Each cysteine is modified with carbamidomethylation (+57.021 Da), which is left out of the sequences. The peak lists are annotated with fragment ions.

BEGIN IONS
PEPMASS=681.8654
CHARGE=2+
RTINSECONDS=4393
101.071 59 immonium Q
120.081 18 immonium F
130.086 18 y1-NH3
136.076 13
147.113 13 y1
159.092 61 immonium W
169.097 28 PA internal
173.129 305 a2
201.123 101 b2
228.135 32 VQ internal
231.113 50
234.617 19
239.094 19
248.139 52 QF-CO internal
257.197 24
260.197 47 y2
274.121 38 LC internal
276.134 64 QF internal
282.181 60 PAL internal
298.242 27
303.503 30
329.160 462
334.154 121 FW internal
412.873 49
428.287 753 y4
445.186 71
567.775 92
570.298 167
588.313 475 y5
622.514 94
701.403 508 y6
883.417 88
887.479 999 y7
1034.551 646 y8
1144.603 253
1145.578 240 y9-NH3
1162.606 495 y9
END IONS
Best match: TVQFWLCPALK
Estimated probability: 99%
Modifications: only the fixed ones
Elemental formula: C65H99N15O15S
Calculated mass: 1361.7166 Da
Share of listed intensity explained: 78%
Backbone bonds with an ion: 8 of 10
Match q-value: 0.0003
Neutral mass: 1361.716 Da

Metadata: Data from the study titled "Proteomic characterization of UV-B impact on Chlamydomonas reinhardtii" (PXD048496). Organism(s): Chlamydomonas reinhardtii. Conditions of this sample: material: cells, membrane-enriched pellet; treatment: control (UV-B blocked); time: 16 h; medium: High Salt Medium. Protease: trypsin. Tandem mass spectra were obtained on Q Exactive HF.